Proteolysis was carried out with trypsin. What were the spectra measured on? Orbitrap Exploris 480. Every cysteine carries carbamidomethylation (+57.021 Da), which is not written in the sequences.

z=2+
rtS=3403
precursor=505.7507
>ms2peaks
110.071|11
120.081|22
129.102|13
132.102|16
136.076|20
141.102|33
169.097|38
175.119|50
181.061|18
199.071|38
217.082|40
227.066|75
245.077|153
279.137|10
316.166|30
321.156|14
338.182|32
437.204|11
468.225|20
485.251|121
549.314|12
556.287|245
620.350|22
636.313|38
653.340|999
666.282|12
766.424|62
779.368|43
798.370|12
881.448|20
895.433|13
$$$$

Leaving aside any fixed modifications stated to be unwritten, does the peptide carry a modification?
No, there is none to report.

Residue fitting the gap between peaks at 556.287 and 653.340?
The two peaks differ by 97.053; this matches proline (P), residue mass 97.053.

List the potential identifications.
EDLPAFYR - 99%

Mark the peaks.
175.12 = y1+, 338.18 = y2+, 485.25 = y3+, 556.29 = y4+, 653.34 = y5+, 766.42 = y6+, 881.45 = y7+, 245.08 = b2+, 321.16 = y2-NH3+, 468.23 = y3-NH3+, 636.31 = y5-NH3+, 227.07 = b2-H2O+, 437.20 = b4-H2O+, 217.08 = a2+, 141.10 = PA-CO internal, 169.10 = PA internal, 316.17 = PAF internal, 120.08 = immonium F, 136.08 = immonium Y

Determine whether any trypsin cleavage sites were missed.
No missed cleavages.

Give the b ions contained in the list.
b2.

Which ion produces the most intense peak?
m/z 653.340 is due to y5+, that is, the last 5 residues (PAFYR), charge 1+.